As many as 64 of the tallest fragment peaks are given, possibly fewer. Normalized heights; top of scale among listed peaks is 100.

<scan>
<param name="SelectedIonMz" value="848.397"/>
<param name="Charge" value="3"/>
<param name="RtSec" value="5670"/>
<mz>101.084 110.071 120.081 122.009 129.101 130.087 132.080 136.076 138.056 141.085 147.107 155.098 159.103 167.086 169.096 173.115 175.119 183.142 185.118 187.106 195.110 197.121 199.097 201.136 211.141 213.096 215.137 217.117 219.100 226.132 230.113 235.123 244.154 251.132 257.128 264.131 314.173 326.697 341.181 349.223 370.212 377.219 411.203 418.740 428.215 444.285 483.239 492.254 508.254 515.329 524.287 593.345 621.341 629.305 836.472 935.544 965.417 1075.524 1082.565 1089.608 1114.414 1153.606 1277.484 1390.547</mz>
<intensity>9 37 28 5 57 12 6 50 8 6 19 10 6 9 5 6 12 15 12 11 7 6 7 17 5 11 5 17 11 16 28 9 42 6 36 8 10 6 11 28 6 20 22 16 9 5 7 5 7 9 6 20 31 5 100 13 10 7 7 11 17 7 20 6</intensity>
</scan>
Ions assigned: 175.119 [y1] | 173.115 [y3++] | 444.285 [y4] | 515.329 [y5] | 326.697 [y6++] | 370.212 [y7++] | 836.472 [y8] | 418.740 [y8++] | 935.544 [y9] | 1082.565 [y10] | 1153.606 [y11] | 965.417 [b8] | 1114.414 [b9] | 1277.484 [b10] | 1390.547 [b11] | 1089.608 [y11-CH4SO] | 492.254 [int PSHAV] | 110.071 [imm(H)] | 136.076 [imm(Y)]
First choice: KSVDDYQEC[Methylthio]YLAM[Oxidation]VPSHAVVAR (0.99)
Chemical formula: C109H171N29O35S3 | Theoretical neutral mass: 2542.1655 Da | Intensity explained: 35% | Backbone bonds with an ion: 13 of 21

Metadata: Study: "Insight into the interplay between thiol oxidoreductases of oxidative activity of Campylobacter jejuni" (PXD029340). Sample: Campylobacter jejuni subsp. jejuni 81116. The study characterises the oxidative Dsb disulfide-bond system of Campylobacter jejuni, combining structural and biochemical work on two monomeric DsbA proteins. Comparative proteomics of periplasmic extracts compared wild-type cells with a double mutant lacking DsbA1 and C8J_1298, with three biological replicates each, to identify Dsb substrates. The sample: strain: 81116; genome: CP000814; material: cells; extract: periplasmic proteins (osmotic shock, TCA precipitation); medium: BHI with 5% fetal bovine serum; time: 16-18 h; setting: microaerobic, 37 °C. Cleaved with trypsin. MS used: Q Exactive.